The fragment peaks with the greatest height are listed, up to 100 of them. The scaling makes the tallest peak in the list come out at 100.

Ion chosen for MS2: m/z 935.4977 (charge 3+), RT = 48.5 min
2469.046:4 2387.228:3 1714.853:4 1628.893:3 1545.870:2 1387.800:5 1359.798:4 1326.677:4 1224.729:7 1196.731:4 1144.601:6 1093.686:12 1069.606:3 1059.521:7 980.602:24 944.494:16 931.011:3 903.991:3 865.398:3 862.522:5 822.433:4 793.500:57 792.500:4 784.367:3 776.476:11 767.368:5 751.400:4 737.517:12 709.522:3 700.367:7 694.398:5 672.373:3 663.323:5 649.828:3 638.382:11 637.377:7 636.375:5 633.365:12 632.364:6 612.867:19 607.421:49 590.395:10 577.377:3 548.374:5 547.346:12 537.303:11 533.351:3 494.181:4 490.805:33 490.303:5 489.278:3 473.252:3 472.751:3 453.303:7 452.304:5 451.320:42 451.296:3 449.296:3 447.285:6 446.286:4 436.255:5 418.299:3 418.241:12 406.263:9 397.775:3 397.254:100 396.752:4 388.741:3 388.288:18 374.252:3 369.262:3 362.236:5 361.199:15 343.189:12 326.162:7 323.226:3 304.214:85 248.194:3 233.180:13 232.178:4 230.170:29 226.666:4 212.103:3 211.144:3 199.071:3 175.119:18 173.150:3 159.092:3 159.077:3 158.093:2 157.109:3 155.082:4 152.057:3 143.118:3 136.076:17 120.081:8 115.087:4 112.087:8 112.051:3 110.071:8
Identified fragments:
y1: 451.320
y2: 607.421
y2^2: 304.214
y3: 793.500
y3^2: 397.254
y4: 944.494
y4^2: 472.751
y5: 1059.521
b1: 737.517
b1^2: 369.262
b2^2: 397.775
b4: 980.602
b4^2: 490.805
b5: 1093.686
b5^2: 547.346
b6: 1224.729
b6^2: 612.867
b7: 1387.800
b7^2: 694.398
b9: 1545.870
b12^2: 931.011
y2-NH3: 590.395
y3-NH3: 776.476
y3-NH3^2: 388.741
y8-H2O^2: 649.828
b10-H2O: 1628.893
a1: 709.522
a6: 1196.731
a7: 1359.798
int TG: 159.077
int WR: 343.189
int C(triox)WR: 494.181
immonium R-NH3: 112.087
immonium Y: 136.076
immonium W: 159.092
y4^2 13C: 473.252
Candidate sequences:
1) (tmtpro)-K(tmtpro)GADIMYTGTVDC(triox)WRK(tmtpro) | fairly high
Mods: a TMTpro tag on the N-terminus, a TMTpro tag on K1, trioxidation on C13 and a TMTpro tag on K16; Theoretical neutral mass: 2803.4819 Da; Matched intensity: 61%; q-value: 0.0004; Residues the ladder does not order: A3-D4, T8-G9, T10-V11

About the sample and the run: Biological source: Homo sapiens. Sample conditions: strain: LNCaP; material: nuclear lysate. Cleavage enzyme: trypsin. Instrument used: Orbitrap Exploris 480. Fragmentation used: HCD.